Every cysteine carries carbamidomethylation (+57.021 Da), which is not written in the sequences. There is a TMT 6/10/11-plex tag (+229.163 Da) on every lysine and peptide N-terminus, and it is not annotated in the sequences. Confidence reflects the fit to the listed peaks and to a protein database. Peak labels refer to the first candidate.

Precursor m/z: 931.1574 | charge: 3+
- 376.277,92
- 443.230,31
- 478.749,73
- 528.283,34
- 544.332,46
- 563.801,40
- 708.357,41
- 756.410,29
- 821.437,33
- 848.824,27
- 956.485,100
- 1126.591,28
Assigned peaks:
376.28  y1
708.36  y4
821.44  y5
544.33  b3
756.41  b5
956.49  b7
1126.59  b9
ID: SINPDEAVAYGAAVQAAILCGDK
Assignment confidence: 0.90
Calculated mass: 2790.4628 Da | Share of listed intensity explained: 64% | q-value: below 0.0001 | From protein: Heat shock cognate 71 kDa protein (hspa8b, F1R9V3) | Protein positions: 362-384 | Protein's organism: Danio rerio | Stretches of unproven order: S1-N3, P4-D5, E6-A7, V8-A9, Y10-I18, C20-D22

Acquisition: Organism(s): Danio rerio. Sample conditions: material: testis; time: 21 days exposure. The sample was digested using trypsin. Instrument used: Q Exactive.